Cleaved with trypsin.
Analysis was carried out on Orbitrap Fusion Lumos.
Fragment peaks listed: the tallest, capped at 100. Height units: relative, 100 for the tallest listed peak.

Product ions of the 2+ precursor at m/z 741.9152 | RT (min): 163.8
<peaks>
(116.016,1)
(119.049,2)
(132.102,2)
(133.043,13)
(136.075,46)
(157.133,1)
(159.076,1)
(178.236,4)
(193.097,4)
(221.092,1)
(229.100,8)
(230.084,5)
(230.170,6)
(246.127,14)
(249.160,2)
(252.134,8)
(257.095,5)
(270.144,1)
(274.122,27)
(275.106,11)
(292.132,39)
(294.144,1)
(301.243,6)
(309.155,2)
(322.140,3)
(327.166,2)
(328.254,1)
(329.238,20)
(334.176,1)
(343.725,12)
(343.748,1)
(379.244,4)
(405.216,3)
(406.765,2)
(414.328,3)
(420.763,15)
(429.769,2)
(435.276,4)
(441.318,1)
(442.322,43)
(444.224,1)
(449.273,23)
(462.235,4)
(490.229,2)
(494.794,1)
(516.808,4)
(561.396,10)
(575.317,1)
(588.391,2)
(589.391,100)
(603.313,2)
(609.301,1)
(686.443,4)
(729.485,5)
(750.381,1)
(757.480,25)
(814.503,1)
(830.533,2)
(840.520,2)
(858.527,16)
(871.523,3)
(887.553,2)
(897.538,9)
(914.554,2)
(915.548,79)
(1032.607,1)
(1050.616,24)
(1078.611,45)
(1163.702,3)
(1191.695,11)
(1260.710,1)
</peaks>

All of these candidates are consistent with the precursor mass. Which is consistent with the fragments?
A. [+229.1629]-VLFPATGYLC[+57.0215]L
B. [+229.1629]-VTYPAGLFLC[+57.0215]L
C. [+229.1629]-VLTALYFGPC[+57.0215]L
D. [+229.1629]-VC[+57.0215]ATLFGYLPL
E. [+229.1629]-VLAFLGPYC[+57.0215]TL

Option: A; peptide: [+229.1629]-VLFPATGYLC[+57.0215]L.

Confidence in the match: secure
What each peak is: 132.102 = y1; 133.043 = imm C(cam); 136.075 = imm Y; 159.076 = int TG; 193.097 = int GY-CO; 221.092 = int GY; 230.170 = cleaved tag; 252.134 = int PAT-H2O; 270.144 = int PAT; 274.122 = y2-H2O; 292.132 = y2; 301.243 = a1; 322.140 = int TGY; 327.166 = int PATG; 329.238 = b1; 334.176 = int GYL; 405.216 = y3; 414.328 = a2; 442.322 = b2; 490.229 = int PATGY; 561.396 = a3; 589.391 = b3; 603.313 = int PATGYL; 686.443 = b4; 729.485 = a5; 757.480 = b5; 830.533 = a6; 840.520 = b6-H2O; 858.527 = b6; 887.553 = a7; 897.538 = b7-H2O; 915.548 = b7; 1050.616 = a8; 1078.611 = b8; 1163.702 = a9; 1191.695 = b9